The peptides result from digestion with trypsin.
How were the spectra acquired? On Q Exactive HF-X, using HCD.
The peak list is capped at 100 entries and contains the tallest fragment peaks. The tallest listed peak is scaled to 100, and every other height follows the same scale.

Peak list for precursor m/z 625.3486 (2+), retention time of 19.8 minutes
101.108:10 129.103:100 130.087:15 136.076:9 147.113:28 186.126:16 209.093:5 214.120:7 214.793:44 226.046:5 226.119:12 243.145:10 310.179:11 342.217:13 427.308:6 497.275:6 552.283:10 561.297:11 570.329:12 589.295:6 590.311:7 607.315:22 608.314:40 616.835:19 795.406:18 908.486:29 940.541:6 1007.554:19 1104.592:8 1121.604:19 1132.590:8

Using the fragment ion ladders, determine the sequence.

A neutral mass of 1248.683 Da follows from the precursor at m/z 625.3486 with charge 2+.

We read the y series from the C-terminus, starting from water plus a proton (19.018):
y1 147.113: +128.095 = K
y2 310.179: +163.066 = Y
y4 552.283: +242.104 = perhaps N + Q (order unknown)
y6 795.406: +243.123 = perhaps D + K, or R + S (order unknown)
y7 908.486: +113.080 = L/I
y8 1007.554: +99.068 = V
y9 1121.604: +114.050 = N
Mass difference, last y ion to MH+: 128.09 = K

b series, N-terminal residue first, counted from a proton (1.007):
b2 243.145: +242.138 = perhaps E + L/I, or K + N (order unknown)
b3 342.217: +99.072 = V
b5 570.329: +228.112 = perhaps D + L/I, or E + V, or M + P (order unknown)
b ion 940.541: +370.212 = a stretch of undetermined residues
Between the last b ion and the whole peptide (MH+ - H2O): 291.14 = perhaps K + Y, or Q + Y (order unknown)

b 570.329 plus y 795.406 differs from the neutral mass plus two protons by 115.04 = D
b 570.329 plus y 552.283 differs from the neutral mass plus two protons by 128.09 = K

That gives KNVLDK[242.104]YK; these steps do not settle the rest. L = Leu or Ile.

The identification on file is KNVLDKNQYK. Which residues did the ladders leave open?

NQ weighs 242.102, for the gap of 242.104.
Calculated mass 1248.683 Da; observed 1248.683 Da.

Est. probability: 0.99
Fragment assignments: {"101.108": "a1", "129.103": "y1-H2O", "130.087": "y1-NH3", "136.076": "imm. Y", "147.113": "y1", "186.126": "internal NV-CO", "214.120": "internal NV", "226.119": "b2-NH3", "243.145": "b2", "310.179": "y2", "342.217": "b3", "552.283": "y4", "561.297": "y9²⁺", "570.329": "b5", "616.835": "parent-NH3²⁺", "795.406": "y6", "908.486": "y7", "940.541": "b8", "1007.554": "y8", "1104.592": "y9-NH3", "1121.604": "y9"}